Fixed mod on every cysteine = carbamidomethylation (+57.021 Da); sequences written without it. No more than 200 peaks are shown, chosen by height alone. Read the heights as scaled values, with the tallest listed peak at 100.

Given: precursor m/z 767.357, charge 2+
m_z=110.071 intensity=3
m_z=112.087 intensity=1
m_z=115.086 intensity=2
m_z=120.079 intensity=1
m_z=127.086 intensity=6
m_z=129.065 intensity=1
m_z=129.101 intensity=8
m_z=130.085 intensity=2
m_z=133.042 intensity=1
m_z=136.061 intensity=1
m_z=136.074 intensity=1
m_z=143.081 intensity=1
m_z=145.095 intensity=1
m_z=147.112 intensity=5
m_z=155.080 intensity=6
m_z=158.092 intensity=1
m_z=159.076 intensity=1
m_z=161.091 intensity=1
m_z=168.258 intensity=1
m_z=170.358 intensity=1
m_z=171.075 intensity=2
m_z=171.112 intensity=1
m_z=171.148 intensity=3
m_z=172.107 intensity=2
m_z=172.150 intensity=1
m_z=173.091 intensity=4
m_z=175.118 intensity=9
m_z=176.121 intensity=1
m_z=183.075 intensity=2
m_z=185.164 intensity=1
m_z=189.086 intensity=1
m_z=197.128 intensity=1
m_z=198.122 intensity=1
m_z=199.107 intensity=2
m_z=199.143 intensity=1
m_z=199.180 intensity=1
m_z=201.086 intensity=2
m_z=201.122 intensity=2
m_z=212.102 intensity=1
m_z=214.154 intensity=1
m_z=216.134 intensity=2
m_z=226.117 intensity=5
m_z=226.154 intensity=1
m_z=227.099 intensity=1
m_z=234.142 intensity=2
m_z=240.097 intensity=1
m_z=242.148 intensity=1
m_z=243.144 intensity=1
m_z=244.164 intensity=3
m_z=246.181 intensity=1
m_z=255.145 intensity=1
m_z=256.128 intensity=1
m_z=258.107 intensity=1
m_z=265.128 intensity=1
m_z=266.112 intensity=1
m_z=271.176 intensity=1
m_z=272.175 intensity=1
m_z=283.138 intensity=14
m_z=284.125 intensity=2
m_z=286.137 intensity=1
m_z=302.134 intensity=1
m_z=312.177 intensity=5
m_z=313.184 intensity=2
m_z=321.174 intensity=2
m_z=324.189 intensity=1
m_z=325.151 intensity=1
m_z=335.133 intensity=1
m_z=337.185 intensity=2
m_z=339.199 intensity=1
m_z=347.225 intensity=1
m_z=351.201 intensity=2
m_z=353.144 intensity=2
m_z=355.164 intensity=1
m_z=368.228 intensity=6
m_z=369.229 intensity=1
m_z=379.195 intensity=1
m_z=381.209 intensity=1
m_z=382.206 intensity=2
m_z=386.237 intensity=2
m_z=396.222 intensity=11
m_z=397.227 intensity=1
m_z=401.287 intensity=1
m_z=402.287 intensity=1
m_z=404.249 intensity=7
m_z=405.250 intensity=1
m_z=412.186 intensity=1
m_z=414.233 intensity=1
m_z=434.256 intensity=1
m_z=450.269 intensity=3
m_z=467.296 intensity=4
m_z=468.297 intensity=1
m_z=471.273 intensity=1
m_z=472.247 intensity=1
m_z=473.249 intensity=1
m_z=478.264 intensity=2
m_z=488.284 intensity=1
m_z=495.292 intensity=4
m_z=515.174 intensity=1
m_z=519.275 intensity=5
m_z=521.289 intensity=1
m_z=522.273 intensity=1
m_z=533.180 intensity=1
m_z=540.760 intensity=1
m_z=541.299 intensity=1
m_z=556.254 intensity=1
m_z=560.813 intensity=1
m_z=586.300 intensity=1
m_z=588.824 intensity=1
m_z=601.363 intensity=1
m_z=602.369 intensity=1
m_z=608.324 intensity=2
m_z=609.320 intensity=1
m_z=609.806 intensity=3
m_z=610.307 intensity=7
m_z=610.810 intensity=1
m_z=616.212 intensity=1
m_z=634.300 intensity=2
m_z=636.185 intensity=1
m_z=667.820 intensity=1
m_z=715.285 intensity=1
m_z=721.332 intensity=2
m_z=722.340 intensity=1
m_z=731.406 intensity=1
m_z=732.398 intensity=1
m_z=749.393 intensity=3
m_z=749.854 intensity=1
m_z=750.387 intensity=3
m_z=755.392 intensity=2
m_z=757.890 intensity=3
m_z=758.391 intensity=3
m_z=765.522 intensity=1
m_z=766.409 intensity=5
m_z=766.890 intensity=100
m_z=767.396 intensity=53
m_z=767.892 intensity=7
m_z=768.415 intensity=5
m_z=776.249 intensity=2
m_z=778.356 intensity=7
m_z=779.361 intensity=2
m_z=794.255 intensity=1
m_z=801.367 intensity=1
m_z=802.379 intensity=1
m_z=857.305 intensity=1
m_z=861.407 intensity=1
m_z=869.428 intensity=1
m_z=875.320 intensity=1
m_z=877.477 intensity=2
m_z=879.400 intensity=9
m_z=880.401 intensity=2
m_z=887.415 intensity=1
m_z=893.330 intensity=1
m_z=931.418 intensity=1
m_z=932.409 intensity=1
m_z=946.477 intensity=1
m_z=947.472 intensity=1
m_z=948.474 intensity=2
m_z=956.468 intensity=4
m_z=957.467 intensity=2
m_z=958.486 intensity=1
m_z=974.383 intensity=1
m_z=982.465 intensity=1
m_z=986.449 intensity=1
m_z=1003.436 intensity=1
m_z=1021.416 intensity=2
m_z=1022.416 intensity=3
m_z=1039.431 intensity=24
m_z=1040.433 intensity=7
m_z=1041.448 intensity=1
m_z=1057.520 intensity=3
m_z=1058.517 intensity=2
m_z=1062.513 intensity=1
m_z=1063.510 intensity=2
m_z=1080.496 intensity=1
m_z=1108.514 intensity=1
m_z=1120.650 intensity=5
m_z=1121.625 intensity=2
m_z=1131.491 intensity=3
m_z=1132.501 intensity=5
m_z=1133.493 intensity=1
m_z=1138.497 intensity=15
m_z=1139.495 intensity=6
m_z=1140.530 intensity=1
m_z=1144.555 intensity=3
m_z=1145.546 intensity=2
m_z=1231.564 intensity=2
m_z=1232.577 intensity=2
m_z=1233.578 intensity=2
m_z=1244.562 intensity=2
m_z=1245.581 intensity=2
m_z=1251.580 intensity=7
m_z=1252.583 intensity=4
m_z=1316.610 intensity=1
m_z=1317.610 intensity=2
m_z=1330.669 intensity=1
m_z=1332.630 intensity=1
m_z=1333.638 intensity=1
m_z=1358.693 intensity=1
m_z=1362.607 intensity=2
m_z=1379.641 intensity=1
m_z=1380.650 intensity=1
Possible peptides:
- GPQLVCTGSDDGTVK (confidence 0.99)
Modifications: only the fixed ones | Chemical formula: C62H104N18O25S | Theoretical neutral mass: 1532.7141 Da | Share of listed intensity explained: 34% | Bonds covered: 13 of 14 | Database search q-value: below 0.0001 | Organism: Homo sapiens | Measured neutral mass: 1532.699 Da | Residues whose order the peaks leave open: G1-P2
Assignments: a2 = 127.086, y1-H2O = 129.101, y1-NH3 = 130.085, immonium C(cam) = 133.042, y1 = 147.112, b2 = 155.080, int(TG) = 159.076, int(PQ-CO) = 198.122, int(TV) = 201.122, int(QL-CO) = 214.154, int(PQ) = 226.117, int(QL) = 242.148, y2 = 246.181, a3 = 255.145, b3-H2O = 265.128, b3-NH3 = 266.112, b3 = 283.138, int(PQL) = 339.199, y3 = 347.225, a4 = 368.228, a4 iso1 = 369.229, b4-NH3 = 379.195, y4-H2O = 386.237, b4 = 396.222, b4 iso1 = 397.227, y4 = 404.249, y4 iso1 = 405.250, a5 = 467.296, a5 iso1 = 468.297, b5-NH3 = 478.264, b5 = 495.292, y5 = 519.275, y6 = 634.300, y7 = 721.332, y7 iso1 = 722.340, y8 = 778.356, y8 iso1 = 779.361, y9 = 879.400, y9 iso1 = 880.401, y10-H2O = 1021.416, y10 = 1039.431, y10 iso1 = 1040.433, y11 = 1138.497, y11 iso1 = 1139.495, y12-H2O = 1233.578, y12 = 1251.580, y12 iso1 = 1252.583, y13-NH3 = 1362.607, y13 = 1379.641, y13 iso1 = 1380.650
Likely co-fragmented peptide: VVDRDSEEAEIIR (2+), giving y1 = 175.118, b2 = 199.143, y3 = 401.287, y5 = 601.363, b7 = 801.367, y8 = 946.477, y11 = 1332.630

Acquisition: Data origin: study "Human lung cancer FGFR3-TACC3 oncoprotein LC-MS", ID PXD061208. The analysed material came from Homo sapiens. Sample conditions: strain: A549; material: cell lysate immunoprecipitate; extract: anti-FLAG immunoprecipitation. For digestion, trypsin was used. Instrument: Orbitrap Exploris 480 (fragmentation by HCD).